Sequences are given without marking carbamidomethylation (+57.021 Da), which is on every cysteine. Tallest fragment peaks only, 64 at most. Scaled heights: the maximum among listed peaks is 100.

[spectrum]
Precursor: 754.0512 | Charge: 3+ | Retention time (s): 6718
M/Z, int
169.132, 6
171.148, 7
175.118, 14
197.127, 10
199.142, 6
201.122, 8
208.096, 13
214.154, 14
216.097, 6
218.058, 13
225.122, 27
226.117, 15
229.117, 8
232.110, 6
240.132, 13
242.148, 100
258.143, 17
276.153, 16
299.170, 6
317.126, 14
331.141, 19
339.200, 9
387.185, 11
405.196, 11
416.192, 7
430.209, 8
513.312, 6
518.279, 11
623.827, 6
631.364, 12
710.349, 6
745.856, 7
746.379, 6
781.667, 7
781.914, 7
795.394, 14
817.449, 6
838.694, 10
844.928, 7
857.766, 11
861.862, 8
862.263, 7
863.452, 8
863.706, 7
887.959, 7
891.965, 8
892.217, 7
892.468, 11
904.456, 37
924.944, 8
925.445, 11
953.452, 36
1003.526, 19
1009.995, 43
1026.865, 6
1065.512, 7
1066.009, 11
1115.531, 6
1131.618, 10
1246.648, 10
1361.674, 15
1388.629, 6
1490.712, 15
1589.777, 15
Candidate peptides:
  LQIGCVVEDDKVGTDILEEK [99%]
Chemical formula: C96H162N24O36S
Calculated mass: 2259.1304 Da
Error: +0.6 ppm
Share of listed intensity explained: 72%
Cleavages seen: 15 of 19
Source protein: Elongation factor 1-beta (EEF1B2, A0A671YXD7)
Species: Sparus aurata
Stretches of unproven order: L1-Q2, G13-D15, E19-K20
Peak identities: [(171.148, "VV-CO internal"), (199.142, "VV internal"), (201.122, "VE-CO internal"), (214.154, "a(2)"), (218.058, "GC internal"), (225.122, "b(2)-NH3"), (229.117, "VE internal"), (242.148, "b(2)"), (258.143, "y(2)-H2O"), (276.153, "y(2)"), (299.170, "QIG internal"), (317.126, "GCV internal"), (331.141, "IGC internal"), (387.185, "y(3)-H2O"), (405.196, "y(3)"), (416.192, "GCVV internal"), (430.209, "IGCV internal"), (518.279, "y(4)"), (623.827, "y(11)^2+"), (631.364, "y(5)"), (745.856, "y(13)^2+"), (795.394, "y(14)^2+"), (844.928, "y(15)^2+"), (904.456, "y(8)"), (924.944, "y(16)^2+"), (925.445, "y(16)^2+ M+1"), (953.452, "y(17)^2+"), (1003.526, "y(9)"), (1009.995, "y(18)^2+"), (1065.512, "y(19)-NH3^2+"), (1066.009, "y(19)-NH3^2+ M+1"), (1131.618, "y(10)"), (1246.648, "y(11)"), (1361.674, "y(12)"), (1490.712, "y(13)"), (1589.777, "y(14)")]

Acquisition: The biological material was derived from Sparus aurata. Sample conditions: material: skin mucus; treatment: hypoxia. Digestion protease: trypsin. Mass spectrometer: Q Exactive.